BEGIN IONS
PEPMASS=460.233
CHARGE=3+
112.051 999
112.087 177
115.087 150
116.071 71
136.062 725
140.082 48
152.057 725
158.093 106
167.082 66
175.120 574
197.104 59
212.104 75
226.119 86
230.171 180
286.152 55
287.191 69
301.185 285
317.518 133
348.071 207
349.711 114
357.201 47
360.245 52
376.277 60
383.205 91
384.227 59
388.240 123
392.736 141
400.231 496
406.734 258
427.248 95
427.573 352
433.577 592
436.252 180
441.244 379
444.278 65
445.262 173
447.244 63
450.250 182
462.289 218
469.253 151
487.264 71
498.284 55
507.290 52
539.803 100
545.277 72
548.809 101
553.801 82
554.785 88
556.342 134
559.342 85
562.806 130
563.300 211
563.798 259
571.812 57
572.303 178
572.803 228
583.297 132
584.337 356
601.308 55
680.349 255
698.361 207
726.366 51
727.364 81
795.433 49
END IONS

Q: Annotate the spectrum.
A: 175.120 = y1, 400.231 = y3, 287.191 = b1, 388.240 = b2, 445.262 = b3, 301.185 = b4++, 349.711 = b5++, 406.734 = b6++, 158.093 = y1-NH3, 286.152 = y2-NH3, 383.205 = y3-NH3, 469.253 = y4-H3PO4, 583.297 = y5-H3PO4, 680.349 = y6-H3PO4, 447.244 = y8-H3PO4++, 427.248 = b3-H2O, 584.337 = b4-NH3, 795.433 = b6-NH3, 441.244 = b7-H3PO4++, 553.801 = b9-H3PO4++, 360.245 = a2, 427.573 = parent-H3PO4+++, 112.087 = immonium R-NH3, 230.171 = tag ion

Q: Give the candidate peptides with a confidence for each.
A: (+229.16)-GTGRPNS(+79.97)PQR [secure, 99%]

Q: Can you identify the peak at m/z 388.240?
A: At m/z 388.240: b2, corresponding to the first 2 residues (GT), charge 1+.

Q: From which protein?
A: CD2 antigen cytoplasmic tail-binding protein 2 (Cd2bp2, Q9CWK3), residues 190 to 199.

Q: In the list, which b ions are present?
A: b1, b2, b3, b4, b5 and b6.